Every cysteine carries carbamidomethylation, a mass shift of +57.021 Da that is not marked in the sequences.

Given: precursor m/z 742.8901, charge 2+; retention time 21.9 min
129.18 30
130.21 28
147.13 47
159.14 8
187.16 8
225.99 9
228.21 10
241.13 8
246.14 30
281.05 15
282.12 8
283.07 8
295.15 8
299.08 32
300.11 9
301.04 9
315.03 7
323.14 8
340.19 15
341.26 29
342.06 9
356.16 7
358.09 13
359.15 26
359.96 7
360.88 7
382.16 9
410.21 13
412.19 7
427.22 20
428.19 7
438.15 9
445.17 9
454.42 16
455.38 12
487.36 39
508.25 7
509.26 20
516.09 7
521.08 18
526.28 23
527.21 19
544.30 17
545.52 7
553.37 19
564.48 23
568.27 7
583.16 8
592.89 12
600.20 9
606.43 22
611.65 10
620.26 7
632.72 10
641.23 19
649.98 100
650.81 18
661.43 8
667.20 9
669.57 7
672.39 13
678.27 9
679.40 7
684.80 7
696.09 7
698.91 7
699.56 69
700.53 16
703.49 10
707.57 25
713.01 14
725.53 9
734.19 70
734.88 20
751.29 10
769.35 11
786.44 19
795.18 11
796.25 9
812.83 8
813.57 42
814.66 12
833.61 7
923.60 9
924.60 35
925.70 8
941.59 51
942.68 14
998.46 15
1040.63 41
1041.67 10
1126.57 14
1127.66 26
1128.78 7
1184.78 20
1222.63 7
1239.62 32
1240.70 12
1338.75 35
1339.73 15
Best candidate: ADNGSVQNPDKIVK
Posterior probability: 99%
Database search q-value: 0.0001; Precursor neutral mass: 1483.766 Da
Fragment assignments: y12++ (649.98), p-H2O++ (734.19), y6 (699.56), y8 (941.59), y1 (147.13), y7 (813.57), y9 (1040.63), y4 (487.36), b13 (1338.75), b12 (1239.62), y2 (246.14), y1-H2O (129.18), y3-H2O or b4-NH3 (341.26), y3 (359.15), y10 (1127.66), y13++ (707.57), y10++ (564.48), b6-H2O (526.28), b5-H2O (427.22), y11 (1184.78), b8 (786.44), y9++ (521.08), b6 (544.30), y6 iso1 (700.53), b10 (998.46), b13 iso1 (1339.73), b4-H2O (340.19), b11 (1126.57), y8 iso1 (942.68), b7 (672.39), b4 (358.09), b12 iso1 (1240.70), y11++ (592.89), y7 iso1 (814.66), b8-NH3 (769.35), y2-H2O (228.21), y9 iso1 (1041.67), b3 (301.04), y8-H2O (923.60), b5 (445.17), b3-H2O (283.07), b2 (187.16), a2 (159.14), y10 iso1 (1128.78), b12-NH3 (1222.63), y3 iso1 (359.96)

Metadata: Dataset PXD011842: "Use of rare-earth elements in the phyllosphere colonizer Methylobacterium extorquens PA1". organism=Methylorubrum extorquens PA1. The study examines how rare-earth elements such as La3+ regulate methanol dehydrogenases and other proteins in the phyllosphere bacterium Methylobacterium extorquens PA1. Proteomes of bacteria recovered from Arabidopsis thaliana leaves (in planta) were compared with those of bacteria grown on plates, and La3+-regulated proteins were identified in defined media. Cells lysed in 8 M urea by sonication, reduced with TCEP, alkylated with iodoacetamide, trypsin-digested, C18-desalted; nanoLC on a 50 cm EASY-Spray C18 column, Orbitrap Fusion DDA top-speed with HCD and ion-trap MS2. Digestion of the proteins employed trypsin. Run on Orbitrap Fusion, fragmented with HCD. MS2 resolution: low (0.5 m/z tolerance).